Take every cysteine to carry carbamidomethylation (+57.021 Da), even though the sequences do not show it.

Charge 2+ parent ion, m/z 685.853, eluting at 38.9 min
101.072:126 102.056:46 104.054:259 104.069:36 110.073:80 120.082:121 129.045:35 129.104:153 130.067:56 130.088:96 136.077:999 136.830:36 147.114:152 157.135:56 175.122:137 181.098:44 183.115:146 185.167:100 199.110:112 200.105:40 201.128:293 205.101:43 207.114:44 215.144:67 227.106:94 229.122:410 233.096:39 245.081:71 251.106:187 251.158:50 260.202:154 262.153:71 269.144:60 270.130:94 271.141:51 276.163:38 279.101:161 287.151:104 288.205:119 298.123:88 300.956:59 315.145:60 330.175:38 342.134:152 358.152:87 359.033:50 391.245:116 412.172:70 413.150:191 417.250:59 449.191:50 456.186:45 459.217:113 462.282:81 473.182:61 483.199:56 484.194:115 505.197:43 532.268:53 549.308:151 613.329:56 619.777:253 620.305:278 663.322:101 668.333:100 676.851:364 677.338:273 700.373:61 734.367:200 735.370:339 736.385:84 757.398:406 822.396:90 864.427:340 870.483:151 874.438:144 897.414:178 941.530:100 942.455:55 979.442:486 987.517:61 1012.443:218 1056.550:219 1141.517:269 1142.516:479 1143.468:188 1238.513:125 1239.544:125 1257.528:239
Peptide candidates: {"QWDALGSLTHSR": "very high, 99%"}
Molecular formula: C59H91N19O19; Theoretical neutral mass: 1369.6739 Da; Intensity explained: 20%; Cleavages seen: 7 of 11; Taxon: Homo sapiens; Measured neutral mass: 1369.691 Da; Termini: one end was not made by the enzyme
Assigned peaks: 175.12 = y1 +R; 262.15 = y2 +S; 700.37 = y6; 757.40 = y7 +G; 870.48 = y8 +L; 941.53 = y9 +A; 1056.55 = y10 +D; 315.15 = b2 +QW; 298.12 = b2-NH3; 413.15 = b3-NH3; 483.20 = b4-H2O; 484.19 = b4-NH3; 101.07 = a1; 287.15 = a2; 676.85 = precursor-H2O 2+; 677.34 = precursor-NH3 2+; 110.07 = H immonium

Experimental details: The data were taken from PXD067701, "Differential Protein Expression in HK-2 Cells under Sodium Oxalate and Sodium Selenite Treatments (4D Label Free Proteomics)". Sample: Homo sapiens. Conditions of this sample: strain: HK-2; material: cells. enzyme=trypsin. For these measurements the instrument was Q Exactive and fragmentation was done by HCD.